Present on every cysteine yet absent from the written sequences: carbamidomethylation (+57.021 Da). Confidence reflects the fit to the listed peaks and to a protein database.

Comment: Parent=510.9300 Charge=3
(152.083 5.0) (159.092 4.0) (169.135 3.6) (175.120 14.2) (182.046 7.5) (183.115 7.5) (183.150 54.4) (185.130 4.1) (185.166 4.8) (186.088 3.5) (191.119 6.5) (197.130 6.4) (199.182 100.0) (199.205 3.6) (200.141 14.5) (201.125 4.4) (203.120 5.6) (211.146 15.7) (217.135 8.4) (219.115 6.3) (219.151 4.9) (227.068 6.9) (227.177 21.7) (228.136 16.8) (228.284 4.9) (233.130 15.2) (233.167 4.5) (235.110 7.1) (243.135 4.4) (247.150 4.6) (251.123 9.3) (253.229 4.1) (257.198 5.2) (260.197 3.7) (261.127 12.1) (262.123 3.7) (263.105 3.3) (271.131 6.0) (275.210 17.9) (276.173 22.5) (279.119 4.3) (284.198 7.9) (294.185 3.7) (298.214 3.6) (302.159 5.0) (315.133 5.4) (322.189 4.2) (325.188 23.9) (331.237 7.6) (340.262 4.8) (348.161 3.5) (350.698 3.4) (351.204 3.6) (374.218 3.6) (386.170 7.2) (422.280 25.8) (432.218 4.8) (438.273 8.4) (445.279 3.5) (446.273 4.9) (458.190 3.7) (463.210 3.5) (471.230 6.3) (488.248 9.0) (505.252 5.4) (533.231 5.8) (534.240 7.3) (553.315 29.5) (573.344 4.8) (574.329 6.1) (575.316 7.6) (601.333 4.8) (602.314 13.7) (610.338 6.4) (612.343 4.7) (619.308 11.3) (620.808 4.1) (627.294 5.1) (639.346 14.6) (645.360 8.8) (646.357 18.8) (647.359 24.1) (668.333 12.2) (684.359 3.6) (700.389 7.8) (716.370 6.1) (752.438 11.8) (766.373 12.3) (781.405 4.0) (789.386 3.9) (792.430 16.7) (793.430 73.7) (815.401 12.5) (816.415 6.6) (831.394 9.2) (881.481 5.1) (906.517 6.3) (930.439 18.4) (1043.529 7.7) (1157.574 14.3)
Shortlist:
1. YPINLDDFMFKK (prob. 0.99)
Mods: none
Chemical formula: C73H107N15O19S
Precursor error: +6.1 ppm
Matched intensity: 25%
Taxon: Bombyx mori
Order taken from the database: none
Peak labels: 553.315 = y4; 422.280 = y3; 325.188 = int PIN; 930.439 = y7; 275.210 = y2; 233.130 = a2; 1157.574 = y9; 668.333 = int PINLDD; 261.127 = b2; 831.394 = b7; 488.248 = b4; 438.273 = int PINL; 700.389 = y5; 1043.529 = y8; 471.230 = b4-NH3; 716.370 = b6; 505.252 = p-NH3+++; 257.198 = y2-H2O; 573.344 = a5; 601.333 = b5; 458.190 = int NLDD; 684.359 = y11++; 350.698 = y5++
Probably mixed in: LIFAENAIK [z=2] - 227.177 = b2; 260.197 = y2; 331.237 = y3; 445.279 = y4; 574.329 = b5; 645.360 = y6; 792.430 = y7

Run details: Species sampled: Bombyx mori. The sample: material: whole animal; time: egg, freshly laid (white); stage: egg. Protein cleavage by trypsin. Setup: Orbitrap Exploris 480, HCD.